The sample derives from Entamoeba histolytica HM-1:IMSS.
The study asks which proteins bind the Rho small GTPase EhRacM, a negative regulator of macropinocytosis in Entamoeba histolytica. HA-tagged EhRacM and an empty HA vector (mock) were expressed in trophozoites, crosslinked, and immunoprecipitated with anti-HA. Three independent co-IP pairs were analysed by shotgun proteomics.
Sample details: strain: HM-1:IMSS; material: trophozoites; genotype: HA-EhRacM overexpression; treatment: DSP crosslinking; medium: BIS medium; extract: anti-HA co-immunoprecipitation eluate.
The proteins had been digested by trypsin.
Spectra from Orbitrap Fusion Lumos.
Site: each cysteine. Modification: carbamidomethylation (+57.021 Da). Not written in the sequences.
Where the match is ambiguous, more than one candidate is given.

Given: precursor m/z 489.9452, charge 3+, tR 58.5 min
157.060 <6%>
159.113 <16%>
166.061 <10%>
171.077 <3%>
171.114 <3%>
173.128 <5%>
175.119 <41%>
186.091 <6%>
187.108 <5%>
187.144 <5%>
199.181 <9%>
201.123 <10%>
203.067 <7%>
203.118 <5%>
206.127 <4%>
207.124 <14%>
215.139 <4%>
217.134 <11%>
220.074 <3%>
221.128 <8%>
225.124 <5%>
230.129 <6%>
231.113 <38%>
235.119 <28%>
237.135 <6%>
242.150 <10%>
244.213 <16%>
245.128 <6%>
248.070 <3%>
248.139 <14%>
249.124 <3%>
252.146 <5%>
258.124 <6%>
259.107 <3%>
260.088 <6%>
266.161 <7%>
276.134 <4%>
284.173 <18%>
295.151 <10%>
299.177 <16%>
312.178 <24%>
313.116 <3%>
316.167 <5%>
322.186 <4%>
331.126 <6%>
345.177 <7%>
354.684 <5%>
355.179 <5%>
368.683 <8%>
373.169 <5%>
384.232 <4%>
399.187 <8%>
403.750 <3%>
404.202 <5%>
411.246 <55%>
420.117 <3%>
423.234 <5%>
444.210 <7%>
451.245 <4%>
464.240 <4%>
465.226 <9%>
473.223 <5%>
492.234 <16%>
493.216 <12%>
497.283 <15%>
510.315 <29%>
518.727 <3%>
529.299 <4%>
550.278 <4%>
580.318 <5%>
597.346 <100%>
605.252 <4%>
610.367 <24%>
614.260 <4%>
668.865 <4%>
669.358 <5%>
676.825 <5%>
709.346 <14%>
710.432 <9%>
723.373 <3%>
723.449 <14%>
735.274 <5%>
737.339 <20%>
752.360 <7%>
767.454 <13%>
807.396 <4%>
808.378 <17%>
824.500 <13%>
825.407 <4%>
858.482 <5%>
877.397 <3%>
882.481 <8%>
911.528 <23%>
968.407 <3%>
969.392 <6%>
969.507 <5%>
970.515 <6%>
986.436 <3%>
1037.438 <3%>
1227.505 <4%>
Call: IQSDISTLINVHK, high, 90%
PTMs: none; Calculated monoisotopic mass: 1466.8093 Da; Share of listed intensity explained: 15%; Bonds covered: 8 of 12; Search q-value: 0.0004; Source protein: Rho guanine nucleotide exchange factor, putative (EHI_005910, C4M2M6); Protein's organism: Entamoeba histolytica; Observed mass: 1466.814 Da
Explained peaks:
y2 284.173
y4 497.283
y5 610.367
y6 723.449
y7 824.500
y8 911.528
b2 242.150
b4 444.210
y2-H2O 266.161
y7-H2O(2+) 403.750
y12-H2O(2+) 668.865
y12-NH3(2+) 669.358
b2-NH3 225.124